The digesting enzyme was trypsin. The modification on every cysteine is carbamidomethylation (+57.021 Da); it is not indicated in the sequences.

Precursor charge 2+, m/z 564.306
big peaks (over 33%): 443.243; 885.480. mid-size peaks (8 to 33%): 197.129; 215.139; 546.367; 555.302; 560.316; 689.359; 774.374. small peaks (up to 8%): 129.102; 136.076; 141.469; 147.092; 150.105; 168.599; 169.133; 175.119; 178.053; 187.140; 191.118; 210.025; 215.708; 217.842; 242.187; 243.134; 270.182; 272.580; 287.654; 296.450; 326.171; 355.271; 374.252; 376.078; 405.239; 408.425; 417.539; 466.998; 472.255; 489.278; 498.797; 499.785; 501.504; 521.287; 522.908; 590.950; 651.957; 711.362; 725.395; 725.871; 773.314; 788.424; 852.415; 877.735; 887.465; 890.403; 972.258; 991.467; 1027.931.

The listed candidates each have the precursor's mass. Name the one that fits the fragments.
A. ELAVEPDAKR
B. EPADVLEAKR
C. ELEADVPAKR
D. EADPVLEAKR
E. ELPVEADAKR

(E)

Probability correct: 0.99
Fragment annotation:
  443.243 y8^2
  885.480 y8
  689.359 y6
  215.139 a2
  555.302 precursor-18^2
  560.316 y5
  197.129 int PV
  169.133 int PV-28
  788.424 y7
  243.134 b2
  374.252 y3
  499.785 y9^2
  175.119 y1
  489.278 y4
  472.255 y4-17
  326.171 int PVE